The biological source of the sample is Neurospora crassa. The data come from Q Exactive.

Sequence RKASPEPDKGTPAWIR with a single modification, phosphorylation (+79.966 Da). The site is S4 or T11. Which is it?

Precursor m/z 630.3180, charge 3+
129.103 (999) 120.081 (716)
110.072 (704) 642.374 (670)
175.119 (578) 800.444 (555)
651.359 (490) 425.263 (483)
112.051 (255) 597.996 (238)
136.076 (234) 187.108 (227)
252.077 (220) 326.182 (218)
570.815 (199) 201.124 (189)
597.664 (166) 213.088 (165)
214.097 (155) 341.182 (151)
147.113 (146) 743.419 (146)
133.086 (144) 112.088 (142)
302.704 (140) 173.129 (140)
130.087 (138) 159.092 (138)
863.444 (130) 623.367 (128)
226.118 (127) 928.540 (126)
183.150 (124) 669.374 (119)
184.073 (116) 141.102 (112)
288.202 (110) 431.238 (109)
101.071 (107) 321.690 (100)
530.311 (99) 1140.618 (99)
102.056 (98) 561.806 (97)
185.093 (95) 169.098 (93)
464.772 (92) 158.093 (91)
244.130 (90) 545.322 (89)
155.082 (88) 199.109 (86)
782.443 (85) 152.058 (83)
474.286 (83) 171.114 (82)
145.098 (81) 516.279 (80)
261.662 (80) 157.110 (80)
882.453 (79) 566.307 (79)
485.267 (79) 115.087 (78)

y10 2+ at 570.815, y6 at 743.419 and y7 at 800.444 can be matched with the modification on S4, but not with it on T11. The site turns out to be S4: RKAS(ph)PEPDKGTPAWIR.

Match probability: 99%
Ion assignments:
immonium E: 102.056
immonium R-NH3: 112.088
y1-H2O: 157.110
y1-NH3: 158.093
immonium W: 159.092
y1: 175.119
b5-H3PO4 2+: 261.662
y2: 288.202
y5 2+: 321.690
b6-H3PO4 2+: 326.182
int. PDK: 341.182
b4-H3PO4: 425.263
y8 2+: 464.772
y3: 474.286
y4: 545.322
y10-H2O 2+: 561.806
y10 2+: 570.815
precursor-H3PO4 3+: 597.664
precursor-H3PO4 3+ iso1: 597.996
y5: 642.374
b6-H3PO4: 651.359
y6: 743.419
y7: 800.444
b8-H3PO4: 863.444
y8: 928.540
y10: 1140.618